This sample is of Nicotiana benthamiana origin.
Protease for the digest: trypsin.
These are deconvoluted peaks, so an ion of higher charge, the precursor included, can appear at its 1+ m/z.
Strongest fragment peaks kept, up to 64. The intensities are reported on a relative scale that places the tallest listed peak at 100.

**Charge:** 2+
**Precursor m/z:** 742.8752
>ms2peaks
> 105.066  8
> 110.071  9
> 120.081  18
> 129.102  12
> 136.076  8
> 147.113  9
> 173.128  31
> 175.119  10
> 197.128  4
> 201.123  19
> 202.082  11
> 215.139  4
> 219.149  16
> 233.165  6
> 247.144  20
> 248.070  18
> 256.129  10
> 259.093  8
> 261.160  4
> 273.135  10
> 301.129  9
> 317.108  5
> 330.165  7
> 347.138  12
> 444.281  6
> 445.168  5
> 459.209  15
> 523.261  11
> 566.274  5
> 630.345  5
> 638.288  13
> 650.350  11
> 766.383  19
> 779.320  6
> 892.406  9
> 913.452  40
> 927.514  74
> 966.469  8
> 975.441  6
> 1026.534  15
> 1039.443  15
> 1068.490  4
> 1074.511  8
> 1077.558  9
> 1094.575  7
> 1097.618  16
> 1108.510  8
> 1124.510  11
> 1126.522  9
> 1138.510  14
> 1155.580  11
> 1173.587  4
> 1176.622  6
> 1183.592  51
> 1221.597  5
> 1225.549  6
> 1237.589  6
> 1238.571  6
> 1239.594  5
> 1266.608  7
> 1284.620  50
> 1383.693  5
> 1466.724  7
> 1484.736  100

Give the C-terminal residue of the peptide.
R = arginine.

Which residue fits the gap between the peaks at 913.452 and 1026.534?
They sit 113.082 apart, and that matches leucine or isoleucine (L/I) (residue mass 113.084).

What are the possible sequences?
TVEEIFKDYNAR (almost certain, 99%)

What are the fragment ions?
175.119  y1
523.261  y4
638.288  y5
766.383  y6
913.452  y7
1026.534  y8
1155.580  y9
1284.620  y10
1383.693  y11
201.123  b2
330.165  b3
459.209  b4
1239.594  b10
1266.608  y10-H2O
1108.510  b9-NH3
173.128  a2
1484.736  precursor
120.081  imm(F)
136.076  imm(Y)

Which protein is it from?
PHD finger protein ALFIN-LIKE (LOC104245277, A0A1U7YK16, Nicotiana sylvestris), residues 10 to 21; the same sequence is also encoded elsewhere (other genes: 3).

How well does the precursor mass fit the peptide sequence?
Calculation gives m/z 742.8726, hence an error of +3.5 ppm.

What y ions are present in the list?
y1, y4, y5, y6, y7, y8, y9, y10 and y11.